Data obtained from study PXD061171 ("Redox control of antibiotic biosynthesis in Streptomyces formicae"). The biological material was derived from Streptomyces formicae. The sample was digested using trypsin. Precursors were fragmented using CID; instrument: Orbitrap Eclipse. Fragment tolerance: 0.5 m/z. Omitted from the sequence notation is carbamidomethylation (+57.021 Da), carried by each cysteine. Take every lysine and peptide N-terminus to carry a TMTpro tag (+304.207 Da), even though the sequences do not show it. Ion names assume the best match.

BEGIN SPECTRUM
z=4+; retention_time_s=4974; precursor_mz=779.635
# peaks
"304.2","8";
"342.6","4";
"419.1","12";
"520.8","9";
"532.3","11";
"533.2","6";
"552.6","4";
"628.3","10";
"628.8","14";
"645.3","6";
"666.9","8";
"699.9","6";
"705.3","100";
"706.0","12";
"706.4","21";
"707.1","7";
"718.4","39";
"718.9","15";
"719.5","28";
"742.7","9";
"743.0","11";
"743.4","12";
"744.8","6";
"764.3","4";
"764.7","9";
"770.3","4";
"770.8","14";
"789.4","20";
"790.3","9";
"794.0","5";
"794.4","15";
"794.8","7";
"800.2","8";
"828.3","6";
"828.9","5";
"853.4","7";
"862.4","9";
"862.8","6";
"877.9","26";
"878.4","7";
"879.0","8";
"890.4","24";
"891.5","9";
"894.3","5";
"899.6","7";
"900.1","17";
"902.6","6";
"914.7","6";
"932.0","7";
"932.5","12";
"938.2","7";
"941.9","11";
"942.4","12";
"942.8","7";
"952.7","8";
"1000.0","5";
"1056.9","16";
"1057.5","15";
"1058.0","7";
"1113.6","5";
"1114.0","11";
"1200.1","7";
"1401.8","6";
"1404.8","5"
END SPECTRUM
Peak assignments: y2+ +ER (304.2), y3+ +D (419.1), y4+ +L (532.3), y5+ +W (718.4), y6+ +A (789.4), y7+ +T (890.4), b3++ +HEI (342.6), b6++ +LNE (520.8), b12++ (877.9), b13++ +Q (942.4), b14+++ +D (666.9), b15++ +D (1056.9), b15+++ (705.3), b16++ +L (1114.0), b16+++ (743.0), b18++ +TA (1200.1), b18+++ (800.2), b19+++ +W (862.4), b20+++ +L (900.1), b8++ or b13+++ (628.3), y6+ isotope (790.3), y7+ isotope (891.5)
Rank 1: HEILNETNRDEVQDDLTAWLDER (99%)
Molecular formula: C126[13C]7H208N36[15N]2O48
Theoretical neutral mass: 3114.5179 Da
Share of listed intensity explained: 51%
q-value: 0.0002
Protein match: Lysophospholipase, Monoglyceride lipase, putative (KY5_7181, A0A291QKG1)
Protein positions: 311-333
Organism: Streptomyces formicae
Observed mass: 3114.511 Da